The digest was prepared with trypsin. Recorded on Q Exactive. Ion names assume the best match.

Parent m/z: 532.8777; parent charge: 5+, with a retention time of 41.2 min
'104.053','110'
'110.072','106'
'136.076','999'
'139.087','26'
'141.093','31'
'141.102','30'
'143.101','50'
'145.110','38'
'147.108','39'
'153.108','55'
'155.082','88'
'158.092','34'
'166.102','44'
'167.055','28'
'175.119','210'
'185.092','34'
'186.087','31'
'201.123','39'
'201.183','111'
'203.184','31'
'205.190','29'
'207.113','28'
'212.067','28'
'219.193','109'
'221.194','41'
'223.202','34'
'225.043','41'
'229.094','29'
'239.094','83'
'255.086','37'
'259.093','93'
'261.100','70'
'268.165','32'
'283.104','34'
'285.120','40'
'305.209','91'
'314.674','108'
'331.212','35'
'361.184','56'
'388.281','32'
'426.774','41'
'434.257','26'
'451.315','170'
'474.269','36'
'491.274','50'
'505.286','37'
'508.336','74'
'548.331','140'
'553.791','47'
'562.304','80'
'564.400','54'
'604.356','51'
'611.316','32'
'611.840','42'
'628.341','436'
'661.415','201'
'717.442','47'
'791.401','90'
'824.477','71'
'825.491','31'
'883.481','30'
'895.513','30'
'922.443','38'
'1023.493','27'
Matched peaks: 104.053 -> imm(M) | 136.076 -> imm(Y) | 155.082 -> int PG | 158.092 -> y1-NH3 | 175.119 -> y1 | 186.087 -> int AN | 201.123 -> int LS | 229.094 -> int NN | 268.165 -> int PGI | 314.674 -> y6^2 | 331.212 -> b3^2 | 361.184 -> y3 | 474.269 -> y4 | 505.286 -> b6^2 | 548.331 -> b2 | 553.791 -> b7-NH3^2 | 562.304 -> b7^2 | 611.316 -> y6-NH3 | 611.840 -> b8^2 | 628.341 -> y6 | 661.415 -> b3 | 791.401 -> y7 | 824.477 -> b4 | 895.513 -> b5 | 922.443 -> y8 | 1023.493 -> y9
Sequence: K[iTRAQ8plex]DLYANNVLSGGTTMYPGIADR
Match probability: 70%
Competing matches: [iTRAQ8plex]-KDLYANNVLSGGTTMYPGIADR [30%]
The peaks do not settle the modification site.
Observed mass: 2659.352 Da